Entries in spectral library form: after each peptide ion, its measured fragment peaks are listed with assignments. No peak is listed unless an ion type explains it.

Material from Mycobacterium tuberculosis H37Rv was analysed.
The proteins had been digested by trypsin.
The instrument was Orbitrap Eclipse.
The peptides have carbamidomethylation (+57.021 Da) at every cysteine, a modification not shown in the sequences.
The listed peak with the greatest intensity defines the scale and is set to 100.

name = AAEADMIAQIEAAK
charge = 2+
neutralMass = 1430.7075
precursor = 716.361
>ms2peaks
115.087(34) a2
143.082(42) b2
201.123(38) y2-17
272.125(37) b3
289.188(22) y3
418.230(26) y4
458.190(19) b5
531.314(22) y5
589.231(15) b6
659.374(19) y6
730.410(100) y7
843.493(53) y8
974.533(28) y9
1089.558(42) y10
1160.596(26) y11
1161.599(34) y11 iso1
How sure: confident

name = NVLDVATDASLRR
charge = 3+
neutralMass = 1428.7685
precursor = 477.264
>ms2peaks
175.119(26) y1
186.124(82) a2
201.123(5) int(SL)
214.119(12) b2
229.119(10) int(LD)
301.691(45) y5^2+
328.188(7) int(VLD)
409.728(9) y7^2+
445.247(24) y8^2+
494.781(73) y9^2+
543.780(7) y10-17^2+
552.294(49) y10^2+
585.344(7) y5-17
602.373(11) y5
608.837(100) y11^2+
700.377(7) y6-17
801.419(13) y7-17
818.450(6) y7
872.455(13) y8-17
How sure: confident